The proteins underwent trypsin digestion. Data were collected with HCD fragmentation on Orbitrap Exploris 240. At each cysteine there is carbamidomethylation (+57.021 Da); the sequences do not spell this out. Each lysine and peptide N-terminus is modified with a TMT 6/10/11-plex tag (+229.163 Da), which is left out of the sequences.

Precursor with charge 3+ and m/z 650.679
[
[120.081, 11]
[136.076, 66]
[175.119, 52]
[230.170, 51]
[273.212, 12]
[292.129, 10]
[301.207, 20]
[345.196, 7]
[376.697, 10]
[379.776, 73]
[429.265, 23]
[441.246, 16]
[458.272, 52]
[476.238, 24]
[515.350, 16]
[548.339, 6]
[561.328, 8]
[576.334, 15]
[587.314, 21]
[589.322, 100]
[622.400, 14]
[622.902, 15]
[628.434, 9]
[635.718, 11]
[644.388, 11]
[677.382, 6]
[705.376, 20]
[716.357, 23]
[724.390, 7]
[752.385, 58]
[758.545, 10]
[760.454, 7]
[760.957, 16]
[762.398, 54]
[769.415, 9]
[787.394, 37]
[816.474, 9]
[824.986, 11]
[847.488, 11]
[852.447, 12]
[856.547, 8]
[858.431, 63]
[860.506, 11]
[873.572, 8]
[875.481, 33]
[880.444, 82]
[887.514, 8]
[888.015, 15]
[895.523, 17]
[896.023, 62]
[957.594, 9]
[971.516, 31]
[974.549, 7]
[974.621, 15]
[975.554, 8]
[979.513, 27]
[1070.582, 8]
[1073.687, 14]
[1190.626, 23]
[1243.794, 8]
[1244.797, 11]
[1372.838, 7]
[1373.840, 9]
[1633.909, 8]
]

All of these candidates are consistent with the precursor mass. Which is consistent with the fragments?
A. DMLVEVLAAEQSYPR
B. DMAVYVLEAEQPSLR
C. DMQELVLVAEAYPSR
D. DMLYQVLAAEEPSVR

DMLYQVLAAEEPSVR (D). b and y ions matched: 4 for A, 3 for B, 3 for C and 14 for D.

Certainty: confident, 99%
Marked peaks: immonium Y = 136.08, y1 = 175.12, whole tag = 230.17, internal YQ = 292.13, b1 = 345.20, y4-NH3 = 441.25, y4 = 458.27, b2 = 476.24, a3 = 561.33, y5 = 587.31, b3 = 589.32, y6 = 716.36, a4 = 724.39, b4 = 752.39, y7 = 787.39, a5 = 852.45, y8 = 858.43, b5 = 880.44, y9 = 971.52, b6 = 979.51, y10 = 1070.58